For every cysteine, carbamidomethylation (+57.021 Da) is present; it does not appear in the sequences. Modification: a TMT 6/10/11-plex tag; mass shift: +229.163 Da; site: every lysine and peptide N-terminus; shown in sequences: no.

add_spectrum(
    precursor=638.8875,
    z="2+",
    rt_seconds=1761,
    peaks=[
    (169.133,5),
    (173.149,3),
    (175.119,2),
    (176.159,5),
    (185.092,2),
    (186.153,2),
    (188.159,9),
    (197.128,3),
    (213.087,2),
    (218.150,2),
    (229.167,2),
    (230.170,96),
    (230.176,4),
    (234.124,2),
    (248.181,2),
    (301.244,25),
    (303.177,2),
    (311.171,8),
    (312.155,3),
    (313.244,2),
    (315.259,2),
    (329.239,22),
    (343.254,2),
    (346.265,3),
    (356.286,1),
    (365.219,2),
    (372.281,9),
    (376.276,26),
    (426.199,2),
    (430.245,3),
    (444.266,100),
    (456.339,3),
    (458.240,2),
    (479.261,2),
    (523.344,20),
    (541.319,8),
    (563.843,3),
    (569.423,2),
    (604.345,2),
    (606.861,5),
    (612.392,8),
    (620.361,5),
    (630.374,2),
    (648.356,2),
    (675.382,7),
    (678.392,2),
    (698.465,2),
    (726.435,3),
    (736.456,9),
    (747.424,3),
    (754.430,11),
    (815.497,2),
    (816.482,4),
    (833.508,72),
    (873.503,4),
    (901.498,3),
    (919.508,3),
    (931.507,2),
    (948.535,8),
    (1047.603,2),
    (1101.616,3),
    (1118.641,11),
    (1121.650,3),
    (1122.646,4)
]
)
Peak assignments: 169.133 -> internal PV-28; 185.092 -> internal DP-28; 197.128 -> internal PV; 213.087 -> internal DP; 230.170 -> whole tag; 301.244 -> a1; 311.171 -> internal PVN; 312.155 -> internal DPV; 329.239 -> b1; 376.276 -> y1; 426.199 -> internal DPVN; 444.266 -> b2; 458.240 -> internal PVNF; 523.344 -> y2; 541.319 -> b3; 620.361 -> y3-17; 630.374 -> prec-17^2+; 726.435 -> a5; 736.456 -> y4; 754.430 -> b5; 816.482 -> y5-17; 833.508 -> y5; 873.503 -> a6; 901.498 -> b6; 931.507 -> y6-17; 948.535 -> y6
Peptide matches: {"VDPVNFK": 0.98}
Elemental formula: C54[13C]8H99N11[15N]2O15
Calculated mass: 1275.7593 Da
Explained intensity: 78%
Backbone bonds with an ion: 5 of 6
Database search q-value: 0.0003
Measured neutral mass: 1275.760 Da

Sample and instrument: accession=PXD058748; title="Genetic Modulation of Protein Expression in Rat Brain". The sample comes from Rattus norvegicus. Sample details: material: whole brain. Digestion protease: trypsin. Fragmentation: HCD; instrument: Orbitrap Fusion.